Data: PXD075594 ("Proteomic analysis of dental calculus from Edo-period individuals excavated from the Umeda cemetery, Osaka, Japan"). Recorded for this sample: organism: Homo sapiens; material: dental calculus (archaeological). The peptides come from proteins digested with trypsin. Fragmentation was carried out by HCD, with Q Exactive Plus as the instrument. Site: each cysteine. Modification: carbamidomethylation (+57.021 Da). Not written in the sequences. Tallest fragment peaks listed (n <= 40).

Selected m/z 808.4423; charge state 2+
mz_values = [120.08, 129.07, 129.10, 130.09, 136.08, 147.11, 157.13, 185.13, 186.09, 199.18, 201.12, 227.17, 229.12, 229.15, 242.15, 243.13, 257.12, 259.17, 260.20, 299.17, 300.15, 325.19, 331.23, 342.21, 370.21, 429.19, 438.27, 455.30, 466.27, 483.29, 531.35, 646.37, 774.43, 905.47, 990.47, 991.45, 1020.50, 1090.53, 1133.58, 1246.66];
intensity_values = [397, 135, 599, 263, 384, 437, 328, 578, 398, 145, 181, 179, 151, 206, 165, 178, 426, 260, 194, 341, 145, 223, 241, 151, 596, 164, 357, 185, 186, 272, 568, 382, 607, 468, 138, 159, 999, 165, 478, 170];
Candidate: LAGQLLDMGADSIALK - 99%
Formula: C70H122N18O23S; Mass error: +3.1 ppm; Backbone bonds with an ion: 12 of 15; Observed mass: 1614.870 Da; Stretches of unproven order: L1-A2, G9-A10, S12-I13
Fragment assignments:
mz,ion
129.07,internal AG
129.10,y1-H2O
130.09,y1-NH3
147.11,y1
157.13,a2
185.13,b2
186.09,internal GQ
199.18,internal LL-CO
201.12,internal SI
227.17,internal LL
229.12,internal LD
242.15,b3
257.12,internal AGQ
260.20,y2
299.17,internal GQL
331.23,y3
342.21,a4
370.21,b4
455.30,a5
466.27,b5-NH3
483.29,b5
531.35,y5
646.37,y6
774.43,y8
905.47,y9
1020.50,y10
1133.58,y11
1246.66,y12